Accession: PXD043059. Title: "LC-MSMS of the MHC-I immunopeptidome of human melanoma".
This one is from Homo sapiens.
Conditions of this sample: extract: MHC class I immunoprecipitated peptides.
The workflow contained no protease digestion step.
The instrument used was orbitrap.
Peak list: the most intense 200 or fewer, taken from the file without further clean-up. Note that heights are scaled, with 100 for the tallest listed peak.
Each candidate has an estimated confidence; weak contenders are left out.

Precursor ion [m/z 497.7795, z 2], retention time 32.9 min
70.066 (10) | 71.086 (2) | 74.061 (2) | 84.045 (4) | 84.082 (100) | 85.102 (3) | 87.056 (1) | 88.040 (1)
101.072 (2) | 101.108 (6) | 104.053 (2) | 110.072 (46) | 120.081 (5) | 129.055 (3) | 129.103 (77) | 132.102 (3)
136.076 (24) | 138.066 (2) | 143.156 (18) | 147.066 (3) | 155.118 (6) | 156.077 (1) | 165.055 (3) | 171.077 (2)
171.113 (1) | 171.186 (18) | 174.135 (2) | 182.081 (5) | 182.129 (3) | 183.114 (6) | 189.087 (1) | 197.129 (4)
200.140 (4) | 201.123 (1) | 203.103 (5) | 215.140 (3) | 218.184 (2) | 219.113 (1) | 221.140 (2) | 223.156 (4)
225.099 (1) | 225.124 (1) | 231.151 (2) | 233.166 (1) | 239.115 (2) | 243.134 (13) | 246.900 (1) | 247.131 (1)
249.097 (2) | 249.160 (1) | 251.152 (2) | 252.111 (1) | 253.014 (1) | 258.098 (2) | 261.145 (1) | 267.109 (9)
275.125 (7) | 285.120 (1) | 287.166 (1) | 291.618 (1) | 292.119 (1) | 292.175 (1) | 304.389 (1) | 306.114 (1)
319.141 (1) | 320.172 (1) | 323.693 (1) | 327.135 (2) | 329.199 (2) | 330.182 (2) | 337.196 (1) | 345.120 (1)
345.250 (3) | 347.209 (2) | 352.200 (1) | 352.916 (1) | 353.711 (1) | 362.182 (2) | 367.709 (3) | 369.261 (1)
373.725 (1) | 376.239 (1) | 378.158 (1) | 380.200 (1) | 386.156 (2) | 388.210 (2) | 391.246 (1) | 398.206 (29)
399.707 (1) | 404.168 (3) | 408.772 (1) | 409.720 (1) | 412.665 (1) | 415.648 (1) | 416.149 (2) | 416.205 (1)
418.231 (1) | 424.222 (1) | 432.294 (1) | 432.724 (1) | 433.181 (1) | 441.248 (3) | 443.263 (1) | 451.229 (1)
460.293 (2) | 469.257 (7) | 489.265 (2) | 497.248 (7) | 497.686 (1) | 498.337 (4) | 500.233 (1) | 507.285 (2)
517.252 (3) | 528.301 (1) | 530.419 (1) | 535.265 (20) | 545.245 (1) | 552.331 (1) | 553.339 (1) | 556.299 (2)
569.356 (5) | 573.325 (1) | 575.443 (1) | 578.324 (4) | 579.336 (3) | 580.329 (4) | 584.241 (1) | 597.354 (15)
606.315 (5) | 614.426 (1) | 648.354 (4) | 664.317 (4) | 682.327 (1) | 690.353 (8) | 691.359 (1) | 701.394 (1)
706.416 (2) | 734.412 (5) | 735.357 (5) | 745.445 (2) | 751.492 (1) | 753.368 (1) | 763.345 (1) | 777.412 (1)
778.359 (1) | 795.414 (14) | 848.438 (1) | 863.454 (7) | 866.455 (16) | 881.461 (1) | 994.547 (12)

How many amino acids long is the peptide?
Number of residues: 8.

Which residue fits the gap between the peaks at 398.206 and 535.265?
Taking the difference yields 137.059, in agreement with histidine (H), residue mass 137.059.

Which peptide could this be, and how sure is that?
KAFIHHEL
Match confidence: 99%
Alternatives: none close

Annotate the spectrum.
y_1 +L at 132.102, y_2 +E at 261.145, y_3 +H at 398.206, y_4 +H at 535.265, y_5 +I at 648.354, y_6 +F at 795.414, y_7 +A at 866.455, b_2 +KA at 200.140, b_3 +F at 347.209, b_4 +I at 460.293, b_5 +H at 597.354, b_6 +H at 734.412, b_6++ at 367.709, b_7 +E at 863.454, y_2-H2O at 243.134, y_4-H2O at 517.252, y_6-H2O at 777.412, y_7-H2O at 848.438, b_2-H2O at 182.129, b_2-NH3 at 183.114, b_3-H2O at 329.199, b_3-NH3 at 330.182, b_4-NH3 at 443.263, b_5-H2O at 579.336, b_5-NH3 at 580.329, a_1 at 101.108, a_5 at 569.356, a_6 at 706.416, p-NH3++ at 489.265, p at 994.547, internal-HHE-H2O at 386.156, internal-IHH at 388.210, internal-HHE at 404.168, internal-AFIH at 469.257, immonium E-H2O at 84.045, immonium K-NH3 at 84.082, immonium H at 110.072, immonium F at 120.081

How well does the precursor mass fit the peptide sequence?
+4.9 ppm, based on a calculated m/z of 497.7771.